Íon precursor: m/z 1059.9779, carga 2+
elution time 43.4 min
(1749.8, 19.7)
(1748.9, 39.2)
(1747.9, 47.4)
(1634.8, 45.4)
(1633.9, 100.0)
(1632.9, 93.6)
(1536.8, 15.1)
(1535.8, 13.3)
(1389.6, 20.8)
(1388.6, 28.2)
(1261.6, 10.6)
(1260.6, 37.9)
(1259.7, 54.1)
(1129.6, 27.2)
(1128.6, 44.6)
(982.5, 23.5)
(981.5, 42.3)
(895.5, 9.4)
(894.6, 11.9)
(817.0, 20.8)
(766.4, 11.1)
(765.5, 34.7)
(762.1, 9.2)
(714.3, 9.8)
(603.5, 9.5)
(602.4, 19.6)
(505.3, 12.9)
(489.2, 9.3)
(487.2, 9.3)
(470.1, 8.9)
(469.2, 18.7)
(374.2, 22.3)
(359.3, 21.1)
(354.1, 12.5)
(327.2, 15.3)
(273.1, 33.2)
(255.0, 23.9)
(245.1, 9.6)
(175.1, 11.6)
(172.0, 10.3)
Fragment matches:
y1	175.1
y3	359.3
y6	602.4
y7	765.5
y8	894.6
y9	981.5
y10	1128.6
y11	1259.7
y12	1388.6
y13	1535.8
y14	1632.9
y14^2	817.0
y15	1747.9
b2	172.0
b3	273.1
b5	487.2
b3-H2O	255.0
b4-H2O	354.1
b5-H2O	469.2
b7-NH3	714.3
a3	245.1
y6 13C	603.5
y7 13C	766.4
y9 13C	982.5
y10 13C	1129.6
y11 13C	1260.6
y12 13C	1389.6
y13 13C	1536.8
y14 13C	1633.9
y15 13C	1748.9
First choice: GNTVDPFEMFSEYGADALR - 99%
Modified residues: none; Matched intensity: 84%; Backbone bonds with an ion: 14 of 18; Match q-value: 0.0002; Neutral mass: 2117.941 Da

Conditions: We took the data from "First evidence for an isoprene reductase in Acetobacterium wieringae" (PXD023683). The sample: organism: enrichment culture (Acetobacterium wieringae and Comamonas sp.); material: cells; medium: H2/bicarbonate minimal medium; treatment: isoprene; time: 10 days. Enzyme used for proteolysis: trypsin. Mass spectrometer: Orbitrap Fusion Lumos. Fragmentation method: HCD. Fragment tolerance: 0.5 m/z.